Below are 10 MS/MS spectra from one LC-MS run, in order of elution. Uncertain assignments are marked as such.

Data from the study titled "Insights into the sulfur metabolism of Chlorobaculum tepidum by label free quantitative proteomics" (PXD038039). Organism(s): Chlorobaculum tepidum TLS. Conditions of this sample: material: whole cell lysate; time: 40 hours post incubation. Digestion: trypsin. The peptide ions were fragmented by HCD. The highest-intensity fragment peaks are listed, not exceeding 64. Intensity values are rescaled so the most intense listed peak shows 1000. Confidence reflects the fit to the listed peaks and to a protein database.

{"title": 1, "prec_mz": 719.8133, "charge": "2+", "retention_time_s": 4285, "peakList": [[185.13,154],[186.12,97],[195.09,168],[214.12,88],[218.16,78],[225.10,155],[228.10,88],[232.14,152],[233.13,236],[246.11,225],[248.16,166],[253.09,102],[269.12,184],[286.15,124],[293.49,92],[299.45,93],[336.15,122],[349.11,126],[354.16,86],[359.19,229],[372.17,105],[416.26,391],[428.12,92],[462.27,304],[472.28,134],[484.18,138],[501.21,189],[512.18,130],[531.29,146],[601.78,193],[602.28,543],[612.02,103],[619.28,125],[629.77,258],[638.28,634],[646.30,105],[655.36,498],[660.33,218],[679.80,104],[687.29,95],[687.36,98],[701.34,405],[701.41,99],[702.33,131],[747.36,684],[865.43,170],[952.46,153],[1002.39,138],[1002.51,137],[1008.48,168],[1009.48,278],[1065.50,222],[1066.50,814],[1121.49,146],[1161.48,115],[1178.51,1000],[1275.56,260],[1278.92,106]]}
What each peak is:
ion	m/z
a2	233.13
y2-NH3	286.15
y3	416.26
b5-NH3	512.18
y4	531.29
y11-NH3++	629.77
y11++	638.28
y5	660.33
y6	747.36
y9	1121.49
y10-NH3	1161.48
y10	1178.51
y11	1275.56
Proposed peptides:
  YPGD(-h2o)NYSEDLQR	85%
  other	15%

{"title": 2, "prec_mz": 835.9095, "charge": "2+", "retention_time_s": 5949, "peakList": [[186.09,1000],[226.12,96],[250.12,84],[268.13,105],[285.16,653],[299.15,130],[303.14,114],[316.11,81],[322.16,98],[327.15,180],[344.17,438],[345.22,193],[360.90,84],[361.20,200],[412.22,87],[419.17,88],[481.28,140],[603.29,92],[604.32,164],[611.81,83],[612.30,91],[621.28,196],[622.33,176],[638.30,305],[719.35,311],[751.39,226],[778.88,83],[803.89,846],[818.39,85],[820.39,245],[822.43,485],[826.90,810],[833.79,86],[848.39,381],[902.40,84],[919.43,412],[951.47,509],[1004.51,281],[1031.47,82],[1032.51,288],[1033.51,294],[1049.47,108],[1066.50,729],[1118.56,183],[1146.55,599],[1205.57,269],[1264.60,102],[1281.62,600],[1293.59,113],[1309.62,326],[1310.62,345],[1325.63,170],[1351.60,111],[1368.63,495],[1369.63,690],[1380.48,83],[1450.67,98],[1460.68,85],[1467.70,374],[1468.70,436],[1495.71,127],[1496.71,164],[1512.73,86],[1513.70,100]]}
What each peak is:
ion	m/z
b2	186.09
b3-NH3	268.13
b3	285.16
DEA internal	316.11
y2-NH3	344.17
y2	361.20
y9-NH3++	603.29
b5	604.32
y9++	611.81
y9++ M+1	612.30
y4-NH3	621.28
y4	638.30
b6	719.35
y5	751.39
a7	820.39
y6	822.43
precursor-NH3++	826.90
b7	848.39
b8-NH3	902.40
b8	919.43
y7	951.47
a9	1004.51
b9	1032.51
b9 M+1	1033.51
y8-NH3	1049.47
y8	1066.50
a10	1118.56
b10	1146.55
y9-NH3	1205.57
a11	1281.62
b11	1309.62
b11 M+1	1310.62
y10-NH3	1368.63
y10-NH3 M+1	1369.63
y11-NH3	1467.70
y11-NH3 M+1	1468.70
Proposed peptides:
  NAVYRDEAINYWR selected as M+1	99%

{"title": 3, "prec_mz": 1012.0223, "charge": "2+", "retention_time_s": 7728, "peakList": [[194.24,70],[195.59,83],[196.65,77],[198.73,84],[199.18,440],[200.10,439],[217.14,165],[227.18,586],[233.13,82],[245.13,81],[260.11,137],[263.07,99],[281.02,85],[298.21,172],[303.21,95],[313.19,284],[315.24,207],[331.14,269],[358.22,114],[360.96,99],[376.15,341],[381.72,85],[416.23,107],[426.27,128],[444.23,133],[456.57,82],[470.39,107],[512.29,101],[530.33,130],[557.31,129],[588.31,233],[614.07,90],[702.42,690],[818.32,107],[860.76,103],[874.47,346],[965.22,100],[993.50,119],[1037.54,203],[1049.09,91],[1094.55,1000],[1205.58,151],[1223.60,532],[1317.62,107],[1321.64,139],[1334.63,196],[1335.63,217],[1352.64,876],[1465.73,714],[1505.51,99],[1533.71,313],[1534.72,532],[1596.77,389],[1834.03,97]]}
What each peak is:
ion	m/z
a2	199.18
AQ internal	200.10
MI-CO internal	217.14
b2	227.18
MI internal	245.13
QM internal	260.11
b3	298.21
y2	303.21
LAQ internal	313.19
AQM internal	331.14
b4	426.27
LAQM internal	444.23
b5	557.31
y6	702.42
y8	874.47
y9	1037.54
y10	1094.55
b11	1205.58
y11	1223.60
y12-H2O	1334.63
y12-NH3	1335.63
y12	1352.64
y13	1465.73
y14	1596.77
Proposed peptides:
  LLAQMIEEGYGDANTIKR selected as M+1	99%

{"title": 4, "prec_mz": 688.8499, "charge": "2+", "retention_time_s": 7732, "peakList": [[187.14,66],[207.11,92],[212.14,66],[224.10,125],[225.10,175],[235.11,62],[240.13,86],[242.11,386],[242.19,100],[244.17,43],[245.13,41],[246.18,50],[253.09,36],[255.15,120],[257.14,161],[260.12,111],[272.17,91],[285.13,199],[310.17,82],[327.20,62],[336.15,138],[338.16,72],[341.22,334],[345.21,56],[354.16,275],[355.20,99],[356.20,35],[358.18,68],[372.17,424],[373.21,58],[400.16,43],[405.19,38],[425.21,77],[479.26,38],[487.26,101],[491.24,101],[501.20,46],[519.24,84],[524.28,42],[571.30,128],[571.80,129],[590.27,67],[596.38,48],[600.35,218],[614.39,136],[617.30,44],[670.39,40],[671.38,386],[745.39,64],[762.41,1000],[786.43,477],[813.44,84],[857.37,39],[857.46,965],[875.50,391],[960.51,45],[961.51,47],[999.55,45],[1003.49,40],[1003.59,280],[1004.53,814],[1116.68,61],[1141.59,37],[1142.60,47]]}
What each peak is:
ion	m/z
a2	207.11
SH internal	225.10
b2	235.11
y2-NH3	255.15
HF-CO internal	257.14
y2	272.17
HF internal	285.13
b3-H2O	354.16
y3-NH3	356.20
b3	372.17
FAW internal	405.19
y4	487.26
a4	491.24
b4	519.24
y9++	571.30
y9++ M+1	571.80
b5	590.27
y5	600.35
y6	786.43
y7	857.46
b8	1003.49
y8	1004.53
y9	1141.59
y9 M+1	1142.60
Proposed peptides:
  FSHFAWLNTPR selected as M+1	99%

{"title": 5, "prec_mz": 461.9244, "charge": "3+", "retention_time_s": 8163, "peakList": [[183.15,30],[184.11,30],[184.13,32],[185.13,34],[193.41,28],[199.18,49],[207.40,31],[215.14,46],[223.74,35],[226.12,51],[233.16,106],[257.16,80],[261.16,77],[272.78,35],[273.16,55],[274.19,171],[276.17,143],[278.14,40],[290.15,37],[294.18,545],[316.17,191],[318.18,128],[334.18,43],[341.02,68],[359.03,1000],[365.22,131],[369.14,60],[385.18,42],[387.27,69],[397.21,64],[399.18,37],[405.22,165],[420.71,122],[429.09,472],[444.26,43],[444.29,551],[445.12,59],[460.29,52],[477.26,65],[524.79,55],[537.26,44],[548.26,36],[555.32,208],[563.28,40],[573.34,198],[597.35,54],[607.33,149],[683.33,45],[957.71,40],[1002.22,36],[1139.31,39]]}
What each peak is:
ion	m/z
y2-NH3	257.16
y2	274.19
b3	318.18
y3	387.27
b7-H2O++	397.21
y10+++	405.22
y7++	420.71
y4	444.29
y8++	477.26
y9-H2O++	524.79
y5-H2O	555.32
y5	573.34
y10++	607.33
b6	683.33
Proposed peptides:
  GLFLIDKEGIVR with an aluminium ion in place of three protons (+23.958 Da) (unlocalised)	90%

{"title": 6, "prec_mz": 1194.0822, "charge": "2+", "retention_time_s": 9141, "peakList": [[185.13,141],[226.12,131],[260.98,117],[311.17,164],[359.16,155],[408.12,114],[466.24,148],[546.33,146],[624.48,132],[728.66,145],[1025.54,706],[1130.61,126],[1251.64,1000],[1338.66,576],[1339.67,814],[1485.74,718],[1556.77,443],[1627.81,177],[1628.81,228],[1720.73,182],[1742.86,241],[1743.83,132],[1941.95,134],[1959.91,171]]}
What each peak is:
ion	m/z
b2	185.13
b4-H2O	311.17
GSVD internal	359.16
y3	466.24
y8	1025.54
y10	1251.64
y11	1338.66
y11 M+1	1339.67
y12	1485.74
y13	1556.77
y14	1627.81
y14 M+1	1628.81
Proposed peptides:
  ALGSVDTDAAFSPEPFTTLYQR selected as M+1	90%

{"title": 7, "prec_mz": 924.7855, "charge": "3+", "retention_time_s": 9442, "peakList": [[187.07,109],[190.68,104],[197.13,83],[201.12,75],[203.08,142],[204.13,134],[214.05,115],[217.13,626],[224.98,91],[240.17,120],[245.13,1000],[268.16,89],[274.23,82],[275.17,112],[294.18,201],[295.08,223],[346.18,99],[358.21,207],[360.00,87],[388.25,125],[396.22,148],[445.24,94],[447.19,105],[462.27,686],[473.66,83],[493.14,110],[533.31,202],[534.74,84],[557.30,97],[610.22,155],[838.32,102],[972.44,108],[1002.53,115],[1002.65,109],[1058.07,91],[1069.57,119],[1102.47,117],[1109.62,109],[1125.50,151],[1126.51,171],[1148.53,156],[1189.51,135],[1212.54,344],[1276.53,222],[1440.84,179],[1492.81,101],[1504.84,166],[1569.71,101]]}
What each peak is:
ion	m/z
y2	204.13
y3	275.17
b2	295.08
y4	388.25
b4-H2O	493.14
b5	610.22
y11	1109.62
y15-CH4SO	1440.84
y15	1504.84
Proposed peptides:
  MM(diox)SEVIDAEVMPGIQGGPLM(ox)HIIAGK	20%
  M(diox)MSEVIDAEVMPGIQGGPLM(ox)HIIAGK	20%
  other	60%

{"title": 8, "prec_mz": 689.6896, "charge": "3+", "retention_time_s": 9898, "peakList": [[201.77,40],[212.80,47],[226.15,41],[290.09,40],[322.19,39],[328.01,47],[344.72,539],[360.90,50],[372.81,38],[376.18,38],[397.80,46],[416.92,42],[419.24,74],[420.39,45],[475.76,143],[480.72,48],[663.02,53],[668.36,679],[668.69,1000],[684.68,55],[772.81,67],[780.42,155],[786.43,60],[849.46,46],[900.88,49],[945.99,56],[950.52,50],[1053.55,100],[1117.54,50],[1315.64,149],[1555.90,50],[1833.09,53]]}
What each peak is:
ion	m/z
y5++	344.72
FDL internal	376.18
y3	419.24
y7++	475.76
precursor-CH4SO+++	668.36
precursor-CH4SO+++ M+1	668.69
y13++	780.42
y6-NH3	786.43
y7	950.52
b10-CH4SO	1053.55
b10	1117.54
b12-CH4SO	1315.64
Proposed peptides:
  FGM(ox)RPVLANDFDLRPFR	90%

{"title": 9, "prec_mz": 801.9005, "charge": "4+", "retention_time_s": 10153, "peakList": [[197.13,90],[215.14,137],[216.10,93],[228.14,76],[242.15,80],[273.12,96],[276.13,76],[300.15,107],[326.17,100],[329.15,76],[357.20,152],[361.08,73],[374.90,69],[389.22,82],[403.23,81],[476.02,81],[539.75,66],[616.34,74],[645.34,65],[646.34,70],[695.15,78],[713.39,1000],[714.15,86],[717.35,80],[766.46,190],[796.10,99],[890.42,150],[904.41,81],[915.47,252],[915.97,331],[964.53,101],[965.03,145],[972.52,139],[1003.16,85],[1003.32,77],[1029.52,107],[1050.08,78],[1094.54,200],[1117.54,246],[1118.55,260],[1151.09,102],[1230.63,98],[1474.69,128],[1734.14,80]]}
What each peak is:
ion	m/z
b2	216.10
GAV internal	228.14
IGA internal	242.15
b3	273.12
y6++	357.20
FQL internal	389.22
y3	403.23
y5	616.34
y6	713.39
b9	904.41
y16++	915.47
y16++ M+1	915.97
y18++	1029.52
Proposed peptides:
  SQGTPSAFQLEDIGAVRPTSFWDPNVIDR selected as M+1	90%

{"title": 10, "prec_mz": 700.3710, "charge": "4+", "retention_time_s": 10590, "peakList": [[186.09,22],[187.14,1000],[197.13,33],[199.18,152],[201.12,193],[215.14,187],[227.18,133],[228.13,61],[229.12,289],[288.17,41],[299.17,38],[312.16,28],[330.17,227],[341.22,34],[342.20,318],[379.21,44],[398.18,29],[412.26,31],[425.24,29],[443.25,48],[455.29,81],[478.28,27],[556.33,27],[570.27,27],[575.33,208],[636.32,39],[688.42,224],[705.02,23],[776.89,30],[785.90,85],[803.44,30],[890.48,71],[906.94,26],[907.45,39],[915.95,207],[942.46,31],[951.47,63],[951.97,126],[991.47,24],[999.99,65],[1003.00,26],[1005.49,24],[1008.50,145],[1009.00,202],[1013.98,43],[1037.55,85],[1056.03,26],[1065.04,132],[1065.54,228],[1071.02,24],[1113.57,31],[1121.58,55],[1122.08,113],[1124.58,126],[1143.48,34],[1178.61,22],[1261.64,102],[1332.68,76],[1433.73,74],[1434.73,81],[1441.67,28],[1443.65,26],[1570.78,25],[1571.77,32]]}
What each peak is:
ion	m/z
NA internal	186.09
a2	187.14
b2-H2O	197.13
LL-CO internal	199.18
ID-CO internal	201.12
b2	215.14
LL internal	227.18
LN internal	228.13
ID internal	229.12
y5++	288.17
LNA internal	299.17
b3-H2O	312.16
b3	330.17
ILN internal	341.22
IDL internal	342.20
y3	379.21
PYH internal	398.18
ILNA internal	412.26
b4-H2O	425.24
b4	443.25
IDLL internal	455.29
y4	478.28
b5	556.33
PYHTA internal	570.27
y5	575.33
y6	688.42
y14-H2O++	776.89
y14++	785.90
y7	803.44
y8	890.48
y16-H2O++	906.94
y16-NH3++	907.45
y16++	915.95
y17-H2O++	942.46
y17++	951.47
y17++ M+1	951.97
y18-NH3++	999.99
y18++	1008.50
y18++ M+1	1009.00
y9	1037.55
y19-H2O++	1056.03
y19++	1065.04
y19++ M+1	1065.54
y20++	1121.58
y20++ M+1	1122.08
y10	1124.58
y11	1261.64
y12	1332.68
y13	1433.73
y13 M+1	1434.73
y14	1570.78
y14 M+1	1571.77
Proposed peptides:
  TIDLLILNAPYHTAHSFSDLPVGFR selected as M+1	70%
  TIDLLILN(deam)APYHTAHSFSDLPVGFR	15%
  other	15%